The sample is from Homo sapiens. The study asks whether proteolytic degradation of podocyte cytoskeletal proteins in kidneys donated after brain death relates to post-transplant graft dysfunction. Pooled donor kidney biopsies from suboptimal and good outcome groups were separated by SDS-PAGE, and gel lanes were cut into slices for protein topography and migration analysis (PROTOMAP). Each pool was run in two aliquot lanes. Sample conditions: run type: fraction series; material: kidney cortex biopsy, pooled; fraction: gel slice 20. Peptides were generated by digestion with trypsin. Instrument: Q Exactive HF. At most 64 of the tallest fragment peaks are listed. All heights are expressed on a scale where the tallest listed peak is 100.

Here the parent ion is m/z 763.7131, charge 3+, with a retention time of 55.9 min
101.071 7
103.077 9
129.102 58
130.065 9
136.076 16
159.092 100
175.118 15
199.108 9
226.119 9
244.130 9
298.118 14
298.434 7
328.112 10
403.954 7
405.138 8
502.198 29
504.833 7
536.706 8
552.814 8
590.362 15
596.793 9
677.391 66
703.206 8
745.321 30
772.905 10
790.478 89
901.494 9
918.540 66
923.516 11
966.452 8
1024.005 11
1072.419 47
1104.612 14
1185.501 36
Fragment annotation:
imm(W)	159.09
y7+	790.48
y6+	677.39
y8+	918.54
b10+	1072.42
b11+	1185.50
b7+	745.32
internal PTGMD	502.20
y5+	590.36
y1+	175.12
y9+	1104.61
y13++	772.91
internal DPD	328.11
b2+	244.13
internal PT	199.11
b2-H2O+	226.12
y8-NH3+	901.49
b10++	536.71
y17-NH3++	966.45
y9++	552.81
imm(Q)	101.07
Peptide call: KDPTGMDPDDIWQLSSSLKR
Confidence in the match: 0.90
Also possible: n/a
Chemical formula: C98H157N27O34S
Calculated monoisotopic mass: 2288.1107 Da
Precursor error: +3.0 ppm
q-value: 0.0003
Organism: Homo sapiens
Precursor neutral mass: 2288.117 Da
Order taken from the database: K1-D2, P3-D7, P8-D10, S16-K19